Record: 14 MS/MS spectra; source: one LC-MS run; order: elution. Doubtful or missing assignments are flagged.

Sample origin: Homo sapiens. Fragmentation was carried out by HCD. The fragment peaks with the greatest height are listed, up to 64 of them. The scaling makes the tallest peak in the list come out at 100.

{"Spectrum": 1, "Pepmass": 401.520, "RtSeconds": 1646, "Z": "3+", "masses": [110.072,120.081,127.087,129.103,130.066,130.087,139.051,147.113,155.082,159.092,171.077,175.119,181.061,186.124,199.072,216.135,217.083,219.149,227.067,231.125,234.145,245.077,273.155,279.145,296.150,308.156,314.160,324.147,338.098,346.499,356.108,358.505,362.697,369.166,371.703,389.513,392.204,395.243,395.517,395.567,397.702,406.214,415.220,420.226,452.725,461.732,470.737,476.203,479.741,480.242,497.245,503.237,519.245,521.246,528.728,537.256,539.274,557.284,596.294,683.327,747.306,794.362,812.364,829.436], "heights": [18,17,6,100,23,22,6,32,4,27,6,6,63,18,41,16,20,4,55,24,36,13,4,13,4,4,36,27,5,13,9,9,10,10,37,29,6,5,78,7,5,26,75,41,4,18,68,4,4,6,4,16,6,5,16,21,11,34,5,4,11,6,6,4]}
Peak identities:
147.113  y1
234.145  y2
420.226  y3
557.284  y4
279.145  y4++
371.703  y6++
829.436  y7
415.220  y7++
479.741  y8++
537.256  y9++
358.505  y9+++
245.077  b2
528.728  b9++
129.103  y1-H2O
130.087  y1-NH3
216.135  y2-H2O
539.274  y4-H2O
362.697  y6-H2O++
406.214  y7-H2O++
470.737  y8-H2O++
227.067  b2-H2O
356.108  b3-H2O
476.203  b8-H2O++
217.083  a2
395.517  precursor-H2O+++
186.124  internal-GK
273.155  internal-SGK
296.150  internal-HW-CO
324.147  internal-HW
110.072  imm. H
159.092  imm. W
Putative peptide: EDESGKHWSK, 0.99
Modifications: none
Theoretical neutral mass: 1201.5364 Da
Bonds covered: 8 of 9

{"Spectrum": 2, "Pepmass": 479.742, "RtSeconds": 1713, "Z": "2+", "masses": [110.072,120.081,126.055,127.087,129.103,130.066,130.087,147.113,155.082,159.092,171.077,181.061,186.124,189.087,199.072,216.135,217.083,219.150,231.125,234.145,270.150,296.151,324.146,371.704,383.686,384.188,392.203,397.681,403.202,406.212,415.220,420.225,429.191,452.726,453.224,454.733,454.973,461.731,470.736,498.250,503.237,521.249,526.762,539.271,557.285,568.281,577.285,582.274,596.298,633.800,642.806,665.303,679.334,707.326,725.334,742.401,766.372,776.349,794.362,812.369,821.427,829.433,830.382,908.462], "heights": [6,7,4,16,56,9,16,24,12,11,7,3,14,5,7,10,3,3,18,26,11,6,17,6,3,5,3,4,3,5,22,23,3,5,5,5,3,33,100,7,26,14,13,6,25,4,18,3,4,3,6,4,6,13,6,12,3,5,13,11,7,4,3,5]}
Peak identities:
147.113  y1
234.145  y2
420.225  y3
557.285  y4
742.401  y6
371.704  y6++
829.433  y7
415.220  y7++
217.083  b2
725.334  b6
812.369  b7
129.103  y1-H2O
130.087  y1-NH3
216.135  y2-H2O
403.202  y3-NH3
539.271  y4-H2O
406.212  y7-H2O++
199.072  b2-H2O
384.188  b4-H2O
521.249  b5-H2O
707.326  b6-H2O
794.362  b7-H2O
397.681  b7-H2O++
189.087  a2
470.736  precursor-H2O++
186.124  internal-GK
296.151  internal-HW-CO
324.146  internal-HW
110.072  imm. H
159.092  imm. W
Putative peptide: ESGKHWSK, 0.99
Modifications: none
Theoretical neutral mass: 957.4668 Da
Bonds covered: 6 of 7

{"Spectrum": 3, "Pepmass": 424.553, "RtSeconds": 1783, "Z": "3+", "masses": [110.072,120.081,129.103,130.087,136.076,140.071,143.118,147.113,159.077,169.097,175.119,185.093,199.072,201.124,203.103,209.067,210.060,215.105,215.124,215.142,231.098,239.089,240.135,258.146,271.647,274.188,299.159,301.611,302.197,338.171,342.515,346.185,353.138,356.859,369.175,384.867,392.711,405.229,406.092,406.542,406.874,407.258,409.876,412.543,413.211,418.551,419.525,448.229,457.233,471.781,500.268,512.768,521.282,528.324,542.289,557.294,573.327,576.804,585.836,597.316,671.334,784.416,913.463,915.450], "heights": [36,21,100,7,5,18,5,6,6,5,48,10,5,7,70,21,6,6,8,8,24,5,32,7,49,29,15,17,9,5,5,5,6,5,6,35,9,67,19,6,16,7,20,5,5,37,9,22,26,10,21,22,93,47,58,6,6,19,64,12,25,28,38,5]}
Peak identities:
175.119  y1
274.188  y2
405.229  y3
542.289  y4
271.647  y4++
671.334  y5
784.416  y6
392.711  y6++
913.463  y7
457.233  y7++
521.282  y8++
231.098  b2
448.229  y7-H2O++
512.768  y8-NH3++
203.103  a2
418.551  precursor-H2O+++
258.146  internal-Q[Deamidated]K
110.072  imm. H
Putative peptide: TQ[Deamidated]KELEHMVR, 0.99
Modifications: deamidation on Q2
Theoretical neutral mass: 1270.6340 Da
Bonds covered: 8 of 9

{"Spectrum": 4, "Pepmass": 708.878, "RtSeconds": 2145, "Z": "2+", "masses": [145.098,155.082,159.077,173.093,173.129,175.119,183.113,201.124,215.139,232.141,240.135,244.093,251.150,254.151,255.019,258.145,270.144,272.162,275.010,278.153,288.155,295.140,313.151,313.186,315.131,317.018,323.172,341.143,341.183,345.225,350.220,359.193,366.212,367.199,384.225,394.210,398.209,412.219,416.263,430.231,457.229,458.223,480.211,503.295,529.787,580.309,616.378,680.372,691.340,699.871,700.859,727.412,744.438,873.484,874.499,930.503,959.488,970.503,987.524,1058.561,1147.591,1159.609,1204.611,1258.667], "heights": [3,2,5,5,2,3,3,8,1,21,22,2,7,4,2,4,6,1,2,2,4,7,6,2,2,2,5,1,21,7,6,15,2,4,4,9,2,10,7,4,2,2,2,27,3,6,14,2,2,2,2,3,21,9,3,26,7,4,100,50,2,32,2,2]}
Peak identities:
175.119  y1
232.141  y2
345.225  y3
416.263  y4
503.295  y5
616.378  y6
744.438  y7
873.484  y8
930.503  y9
987.524  y10
430.231  b4
727.412  y7-NH3
970.503  y10-NH3
313.151  b3-H2O
412.219  b4-H2O
699.871  precursor-H2O++
159.077  internal-SA
173.129  internal-VT-CO
183.113  internal-VT-H2O
201.124  internal-VT
240.135  internal-TVG-H2O
244.093  internal-GGE
254.151  internal-ISA-H2O
258.145  internal-TVG
272.162  internal-ISA
315.131  internal-GEQ
458.223  internal-EQIS
Putative peptide: [Carbamyl]-SVTVGGEQISAIGR, 0.99
Modifications: carbamylation on the N-terminus
Theoretical neutral mass: 1415.7369 Da
Bonds covered: 10 of 13

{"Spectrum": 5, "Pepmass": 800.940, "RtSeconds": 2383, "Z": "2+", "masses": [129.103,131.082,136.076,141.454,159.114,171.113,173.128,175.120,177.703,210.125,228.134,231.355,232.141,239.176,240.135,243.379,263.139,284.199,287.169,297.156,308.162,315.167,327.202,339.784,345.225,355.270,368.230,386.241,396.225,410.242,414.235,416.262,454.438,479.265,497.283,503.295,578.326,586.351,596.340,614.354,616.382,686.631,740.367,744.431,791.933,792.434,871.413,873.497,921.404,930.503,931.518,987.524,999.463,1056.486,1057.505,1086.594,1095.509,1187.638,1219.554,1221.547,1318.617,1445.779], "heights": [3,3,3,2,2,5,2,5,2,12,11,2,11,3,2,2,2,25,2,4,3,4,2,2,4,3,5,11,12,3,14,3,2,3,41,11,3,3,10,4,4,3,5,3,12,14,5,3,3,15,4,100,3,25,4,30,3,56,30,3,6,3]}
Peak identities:
175.120  y1
232.141  y2
345.225  y3
416.262  y4
503.295  y5
616.382  y6
744.431  y7
930.503  y9
987.524  y10
1086.594  y11
1187.638  y12
497.283  b5-H2O
791.933  precursor-H2O++
792.434  precursor-NH3++
171.113  internal-IG
315.167  internal-TVGG
Putative peptide: RASVTVGGEQISAIGR, 0.90
Modifications: none
Theoretical neutral mass: 1599.8693 Da
Bonds covered: 11 of 15

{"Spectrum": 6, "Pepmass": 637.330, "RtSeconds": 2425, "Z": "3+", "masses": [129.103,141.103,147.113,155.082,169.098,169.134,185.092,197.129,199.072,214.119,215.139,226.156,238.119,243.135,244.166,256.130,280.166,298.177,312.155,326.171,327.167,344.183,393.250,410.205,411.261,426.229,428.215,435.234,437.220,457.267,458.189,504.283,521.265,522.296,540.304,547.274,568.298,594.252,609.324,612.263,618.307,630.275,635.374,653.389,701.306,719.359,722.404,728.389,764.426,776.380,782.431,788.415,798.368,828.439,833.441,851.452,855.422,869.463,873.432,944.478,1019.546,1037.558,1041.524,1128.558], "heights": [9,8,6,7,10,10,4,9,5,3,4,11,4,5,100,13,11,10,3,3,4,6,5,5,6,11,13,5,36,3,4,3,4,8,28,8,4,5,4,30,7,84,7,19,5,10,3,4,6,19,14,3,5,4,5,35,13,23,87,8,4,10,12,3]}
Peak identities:
147.113  y1
244.166  y2
547.274  y5
618.307  y6
719.359  y7
776.380  y8
873.432  y9
437.220  y9++
944.478  y10
1041.524  y11
521.265  y11++
1128.558  y12
197.129  b2
298.177  b3
411.261  b4
540.304  b5
653.389  b6
782.431  b7
869.463  b8
1037.558  b10
129.103  y1-H2O
226.156  y2-H2O
428.215  y4-H2O
855.422  y9-H2O
280.166  b3-H2O
393.250  b4-H2O
522.296  b5-H2O
635.374  b6-H2O
764.426  b7-H2O
851.452  b8-H2O
1019.546  b10-H2O
169.134  a2
141.103  internal-PA-CO
155.082  internal-PG
169.098  internal-PA
185.092  internal-SP
215.139  internal-TI
238.119  internal-SPA-H2O
243.135  internal-IE
256.130  internal-SPA
326.171  internal-TIE-H2O
327.167  internal-APGT
344.183  internal-TIE
457.267  internal-TIEL
Putative peptide: PVTIELESPAPGTATSDPK, 0.99
Modifications: none
Theoretical neutral mass: 1908.9680 Da
Bonds covered: 15 of 18

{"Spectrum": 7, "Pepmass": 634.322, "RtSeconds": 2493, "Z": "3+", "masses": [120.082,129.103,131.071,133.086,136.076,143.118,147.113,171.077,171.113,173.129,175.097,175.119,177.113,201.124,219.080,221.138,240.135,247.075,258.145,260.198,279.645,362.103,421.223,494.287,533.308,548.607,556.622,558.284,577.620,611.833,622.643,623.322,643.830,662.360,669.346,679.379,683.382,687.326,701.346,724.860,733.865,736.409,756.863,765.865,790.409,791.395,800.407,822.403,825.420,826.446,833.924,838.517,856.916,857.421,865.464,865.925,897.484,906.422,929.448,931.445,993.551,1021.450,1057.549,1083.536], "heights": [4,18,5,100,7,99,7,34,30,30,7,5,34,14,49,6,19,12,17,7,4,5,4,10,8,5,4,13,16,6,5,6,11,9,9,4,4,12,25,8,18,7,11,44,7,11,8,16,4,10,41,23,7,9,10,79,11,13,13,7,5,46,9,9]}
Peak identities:
175.119  y1
421.223  y3
558.284  y4
279.645  y4++
687.326  y5
800.407  y6
929.448  y7
1057.549  y8
643.830  y10++
701.346  y11++
765.865  y12++
822.403  y13++
548.607  y13+++
865.925  y14++
577.620  y14+++
171.113  b2
258.145  b3
494.287  y4-CH4SO
736.409  y6-CH4SO
993.551  y8-CH4SO
611.833  y10-CH4SO++
669.346  y11-CH4SO++
733.865  y12-CH4SO++
756.863  y12-H2O++
790.409  y13-CH4SO++
833.924  y14-CH4SO++
856.916  y14-H2O++
240.135  b3-H2O
1083.536  b10-H2O
143.118  a2
173.129  internal-IS-CO
201.124  internal-IS
857.421  y14-H2O++ M+1
Putative peptide: GISLEDTQKELEHM[Oxidation]VR, 0.99
Modifications: oxidation on M14
Theoretical neutral mass: 1899.9360 Da
Bonds covered: 12 of 15

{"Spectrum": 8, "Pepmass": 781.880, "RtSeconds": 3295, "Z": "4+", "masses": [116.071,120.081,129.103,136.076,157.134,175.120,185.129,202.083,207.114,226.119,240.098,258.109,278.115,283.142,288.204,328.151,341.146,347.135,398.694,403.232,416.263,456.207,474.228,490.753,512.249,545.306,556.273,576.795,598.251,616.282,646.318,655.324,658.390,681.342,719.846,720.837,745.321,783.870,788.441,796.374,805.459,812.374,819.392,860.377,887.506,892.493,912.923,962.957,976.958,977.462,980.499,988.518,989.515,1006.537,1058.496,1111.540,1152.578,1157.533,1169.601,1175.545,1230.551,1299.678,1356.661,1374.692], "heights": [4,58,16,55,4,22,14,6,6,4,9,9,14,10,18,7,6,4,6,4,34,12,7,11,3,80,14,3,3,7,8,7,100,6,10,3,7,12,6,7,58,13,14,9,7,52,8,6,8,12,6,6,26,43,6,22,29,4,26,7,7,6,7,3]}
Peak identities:
175.120  y1
288.204  y2
416.263  y3
545.306  y4
658.390  y5
805.459  y6
403.232  y6++
892.493  y7
1006.537  y8
1169.601  y9
988.518  y8-H2O
989.515  y8-NH3
1152.578  y9-NH3
576.795  y9-NH3++
1356.661  y11-NH3
157.134  internal-LA-CO
185.129  internal-LA
202.083  internal-NS
240.098  internal-EQ-H2O
258.109  internal-EQ
278.115  internal-YN
328.151  internal-PTE
456.207  internal-PTEQ
681.342  internal-PDFHLA
120.081  imm. F
136.076  imm. Y
Putative peptide: [Acetyl]-NKPDFHLAMPTEQAEGFYNSFLEQLR, 0.90
Modifications: acetylation on the N-terminus
Theoretical neutral mass: 3123.4760 Da
Bonds covered: 9 of 25

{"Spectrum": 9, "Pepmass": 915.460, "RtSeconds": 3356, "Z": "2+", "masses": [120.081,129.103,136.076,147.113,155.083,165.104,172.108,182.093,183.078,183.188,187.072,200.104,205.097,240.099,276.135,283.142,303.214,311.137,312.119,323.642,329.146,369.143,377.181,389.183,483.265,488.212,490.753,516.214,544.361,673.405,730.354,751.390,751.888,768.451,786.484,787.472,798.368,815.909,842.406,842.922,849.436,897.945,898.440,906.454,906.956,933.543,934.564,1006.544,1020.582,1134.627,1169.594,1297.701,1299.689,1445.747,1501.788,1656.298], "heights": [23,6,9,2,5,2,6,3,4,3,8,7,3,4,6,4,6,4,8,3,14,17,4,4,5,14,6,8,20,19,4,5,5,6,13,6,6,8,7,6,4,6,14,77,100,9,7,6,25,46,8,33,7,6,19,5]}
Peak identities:
147.113  y1
303.214  y2
544.361  y4
673.405  y5
786.484  y6
933.543  y7
1020.582  y8
1134.627  y9
1297.701  y10
1501.788  y12
751.390  y12++
815.909  y13++
200.104  b2
329.146  b3
842.406  b14++
129.103  y1-H2O
842.922  y14-NH3++
182.093  b2-H2O
183.078  b2-NH3
311.137  b3-H2O
312.119  b3-NH3
369.143  b4-NH3
516.214  b5-NH3
172.108  a2
906.454  precursor-H2O++
906.956  precursor-NH3++
187.072  internal-EG
205.097  internal-GF
120.081  imm. F
136.076  imm. Y
751.888  y12++ M+1
Putative peptide: QAEGFYNSFLEQLRK, 0.90
Modifications: none
Theoretical neutral mass: 1828.9108 Da
Bonds covered: 11 of 14

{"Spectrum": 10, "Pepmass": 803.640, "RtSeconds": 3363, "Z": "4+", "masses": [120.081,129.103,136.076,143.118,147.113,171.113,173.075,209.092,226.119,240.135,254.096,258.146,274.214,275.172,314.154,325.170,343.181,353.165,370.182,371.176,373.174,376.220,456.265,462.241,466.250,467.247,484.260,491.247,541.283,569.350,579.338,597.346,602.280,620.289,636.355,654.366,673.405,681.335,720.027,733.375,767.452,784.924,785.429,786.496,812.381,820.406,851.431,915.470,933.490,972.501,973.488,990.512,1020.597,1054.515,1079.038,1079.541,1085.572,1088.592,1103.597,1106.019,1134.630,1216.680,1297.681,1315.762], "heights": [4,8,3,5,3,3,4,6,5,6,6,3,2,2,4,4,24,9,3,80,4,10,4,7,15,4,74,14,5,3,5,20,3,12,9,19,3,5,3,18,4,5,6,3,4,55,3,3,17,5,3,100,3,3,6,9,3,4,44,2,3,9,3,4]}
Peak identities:
147.113  y1
673.405  y5
786.496  y6
1020.597  y8
1134.630  y9
1297.681  y10
851.431  y14++
915.470  y15++
1079.038  y18++
370.182  b6++
462.241  b8++
1054.515  b9
129.103  y1-H2O
226.119  b2-NH3
120.081  imm. F
136.076  imm. Y
1079.541  y18++ M+1
Putative peptide: NKPDFHLAMPTEQAEGFYNSFLEQLRK picked at isotope +1, 0.80; or NKPDFHLAMPTEQ[Deamidated]AEGFYNSFLEQLRK, 0.10

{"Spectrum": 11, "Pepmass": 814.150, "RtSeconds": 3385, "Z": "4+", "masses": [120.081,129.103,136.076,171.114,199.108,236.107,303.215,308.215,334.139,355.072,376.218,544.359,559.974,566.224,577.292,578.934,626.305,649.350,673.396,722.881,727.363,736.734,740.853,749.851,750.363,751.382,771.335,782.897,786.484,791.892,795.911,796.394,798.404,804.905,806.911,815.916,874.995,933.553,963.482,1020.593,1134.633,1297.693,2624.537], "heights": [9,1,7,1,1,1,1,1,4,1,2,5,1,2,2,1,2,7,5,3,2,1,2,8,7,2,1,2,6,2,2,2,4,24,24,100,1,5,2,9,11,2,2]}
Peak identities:
303.215  y2
544.359  y4
673.396  y5
786.484  y6
933.553  y7
1020.593  y8
1134.633  y9
1297.693  y10
649.350  y10++
722.881  y11++
815.916  y13++
129.103  y1-H2O
806.911  y13-H2O++
171.114  internal-PT-CO
199.108  internal-PT
334.139  internal-EGF
120.081  imm. F
136.076  imm. Y
Putative peptide: [Carbamyl]-NKPDFHLAMPTEQAEGFYNSFLEQLRK, 0.90
Modifications: carbamylation on the N-terminus
Theoretical neutral mass: 3252.5662 Da
Bonds covered: 10 of 26

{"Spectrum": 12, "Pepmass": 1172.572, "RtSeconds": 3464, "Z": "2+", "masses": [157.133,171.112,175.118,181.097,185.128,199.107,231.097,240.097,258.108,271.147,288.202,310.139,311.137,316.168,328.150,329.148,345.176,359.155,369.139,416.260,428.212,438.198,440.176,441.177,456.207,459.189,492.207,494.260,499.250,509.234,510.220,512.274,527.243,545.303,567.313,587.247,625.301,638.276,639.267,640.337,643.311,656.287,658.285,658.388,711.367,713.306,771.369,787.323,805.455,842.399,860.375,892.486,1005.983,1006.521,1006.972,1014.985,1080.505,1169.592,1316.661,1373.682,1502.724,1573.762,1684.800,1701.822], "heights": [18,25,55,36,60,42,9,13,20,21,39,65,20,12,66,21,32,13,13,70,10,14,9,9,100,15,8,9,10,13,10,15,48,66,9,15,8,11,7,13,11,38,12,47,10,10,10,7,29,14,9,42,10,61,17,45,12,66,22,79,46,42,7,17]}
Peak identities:
175.118  y1
288.202  y2
416.260  y3
545.303  y4
658.388  y5
805.455  y6
892.486  y7
1006.521  y8
1169.592  y9
1316.661  y10
1373.682  y11
1502.724  y12
1573.762  y13
1701.822  y14
1014.985  y17++
1080.505  y18++
185.128  b2
316.168  b3
643.311  b6
771.369  b7
842.399  b8
1684.800  y14-NH3
1005.983  y17-H2O++
625.301  b6-H2O
157.133  a2
171.112  internal-PT-CO
181.097  internal-PT-H2O
199.107  internal-PT
231.097  internal-TE
240.097  internal-EQ-H2O
258.108  internal-EQ
310.139  internal-PTE-H2O
311.137  internal-FY
328.150  internal-PTE
329.148  internal-EQA
359.155  internal-TEQ
456.207  internal-PTEQ
459.189  internal-MPTE
527.243  internal-PTEQA
656.287  internal-PTEQAE
Putative peptide: LAMPTEQAEGFYNSFLEQLR, 0.99
Modifications: none
Theoretical neutral mass: 2343.1205 Da
Bonds covered: 16 of 19

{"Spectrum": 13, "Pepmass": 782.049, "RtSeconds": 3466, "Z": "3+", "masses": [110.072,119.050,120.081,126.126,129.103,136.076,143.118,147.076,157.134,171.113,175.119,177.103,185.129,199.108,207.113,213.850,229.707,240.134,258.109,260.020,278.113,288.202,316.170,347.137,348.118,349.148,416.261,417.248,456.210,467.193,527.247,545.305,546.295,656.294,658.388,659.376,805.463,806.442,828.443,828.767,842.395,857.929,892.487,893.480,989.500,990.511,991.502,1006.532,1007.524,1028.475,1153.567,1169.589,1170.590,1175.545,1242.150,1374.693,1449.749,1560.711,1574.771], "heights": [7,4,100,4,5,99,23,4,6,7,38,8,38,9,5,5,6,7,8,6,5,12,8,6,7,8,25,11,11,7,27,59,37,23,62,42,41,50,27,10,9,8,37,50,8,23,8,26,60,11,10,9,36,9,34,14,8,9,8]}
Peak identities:
175.119  y1
288.202  y2
416.261  y3
545.305  y4
658.388  y5
805.463  y6
892.487  y7
1006.532  y8
1169.589  y9
185.129  b2
316.170  b3
842.395  b8
1028.475  b10
1175.545  b11
989.500  y8-NH3
157.134  a2
171.113  internal-PT-CO
199.108  internal-PT
258.109  internal-EQ
278.113  internal-YN
456.210  internal-PTEQ
527.247  internal-PTEQA
120.081  imm. F
136.076  imm. Y
Putative peptide: LAMPTEQAEGFYNSFLEQLR, 0.99
Modifications: none
Theoretical neutral mass: 2343.1205 Da
Bonds covered: 13 of 19

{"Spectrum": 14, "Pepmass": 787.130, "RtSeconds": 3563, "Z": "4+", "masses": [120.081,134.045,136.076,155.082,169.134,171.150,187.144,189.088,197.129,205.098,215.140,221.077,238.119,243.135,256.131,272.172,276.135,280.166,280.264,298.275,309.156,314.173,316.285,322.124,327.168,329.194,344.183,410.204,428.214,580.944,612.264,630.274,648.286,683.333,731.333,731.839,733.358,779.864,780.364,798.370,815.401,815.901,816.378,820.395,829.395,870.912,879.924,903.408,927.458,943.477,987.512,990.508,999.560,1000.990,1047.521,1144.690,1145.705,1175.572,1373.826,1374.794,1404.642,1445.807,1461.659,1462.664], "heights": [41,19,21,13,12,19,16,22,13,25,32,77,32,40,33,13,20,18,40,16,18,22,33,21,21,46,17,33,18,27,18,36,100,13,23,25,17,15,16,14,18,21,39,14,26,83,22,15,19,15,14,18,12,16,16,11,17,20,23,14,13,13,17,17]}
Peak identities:
134.045  y1
221.077  y2
322.124  y3
648.286  y7
816.378  y9
903.408  y10
205.098  b2
276.135  b3
1047.521  b9
1175.572  b10
1404.642  b12
1461.659  b13
731.333  b13++
779.864  b14++
829.395  b15++
879.924  b16++
1000.990  b18++
630.274  y7-H2O
798.370  y9-H2O
820.395  b15-H2O++
870.912  b16-H2O++
927.458  b17-H2O++
155.082  internal-GP
169.134  internal-PV-CO
187.144  internal-TI-CO
189.088  internal-TS
197.129  internal-PV
215.140  internal-TI
238.119  internal-SPA-H2O
243.135  internal-IE
256.131  internal-SPA
327.168  internal-APGT
344.183  internal-TIE
428.214  internal-PGTAT
120.081  imm. F
136.076  imm. Y
731.839  b13++ M+1
780.364  b14++ M+1
1462.664  b13 M+1
Putative peptide: FGAYMQVHIQNDGPVTIELESPAPGTATSD, 0.99
Modifications: none
Theoretical neutral mass: 3144.4710 Da
Bonds covered: 16 of 29